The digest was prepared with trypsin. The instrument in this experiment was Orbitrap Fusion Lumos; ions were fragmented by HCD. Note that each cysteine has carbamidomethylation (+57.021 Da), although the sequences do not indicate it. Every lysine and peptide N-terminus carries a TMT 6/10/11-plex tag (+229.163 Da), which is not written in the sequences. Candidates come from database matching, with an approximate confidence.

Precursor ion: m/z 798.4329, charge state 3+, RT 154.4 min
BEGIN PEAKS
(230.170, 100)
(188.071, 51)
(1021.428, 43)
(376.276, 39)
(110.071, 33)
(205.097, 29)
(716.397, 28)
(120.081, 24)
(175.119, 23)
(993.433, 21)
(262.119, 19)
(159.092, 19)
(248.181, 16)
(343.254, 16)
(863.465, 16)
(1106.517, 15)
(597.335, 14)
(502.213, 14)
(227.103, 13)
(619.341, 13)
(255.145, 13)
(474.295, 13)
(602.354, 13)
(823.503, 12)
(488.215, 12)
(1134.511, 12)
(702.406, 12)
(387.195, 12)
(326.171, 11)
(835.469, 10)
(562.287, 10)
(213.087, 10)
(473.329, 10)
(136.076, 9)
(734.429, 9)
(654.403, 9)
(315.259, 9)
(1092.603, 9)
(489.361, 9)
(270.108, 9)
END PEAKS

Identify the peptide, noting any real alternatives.
LMQNFLSHTGPDLIPEVPR, 0.99

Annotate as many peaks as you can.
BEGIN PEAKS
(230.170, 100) cleaved tag
(188.071, 51) unknown
(1021.428, 43) unknown
(376.276, 39) unknown
(110.071, 33) immonium H
(205.097, 29) unknown
(716.397, 28) b4
(120.081, 24) immonium F
(175.119, 23) y1
(993.433, 21) unknown
(262.119, 19) unknown
(159.092, 19) unknown
(248.181, 16) unknown
(343.254, 16) b1
(863.465, 16) b5
(1106.517, 15) unknown
(597.335, 14) y5
(502.213, 14) unknown
(227.103, 13) unknown
(619.341, 13) unknown
(255.145, 13) y2-NH3
(474.295, 13) b2
(602.354, 13) b3
(823.503, 12) y7
(488.215, 12) unknown
(1134.511, 12) unknown
(702.406, 12) unknown
(387.195, 12) unknown
(326.171, 11) int PDL
(835.469, 10) a5
(562.287, 10) unknown
(213.087, 10) unknown
(473.329, 10) unknown
(136.076, 9) unknown
(734.429, 9) unknown
(654.403, 9) unknown
(315.259, 9) a1
(1092.603, 9) y10
(489.361, 9) unknown
(270.108, 9) int GPD
END PEAKS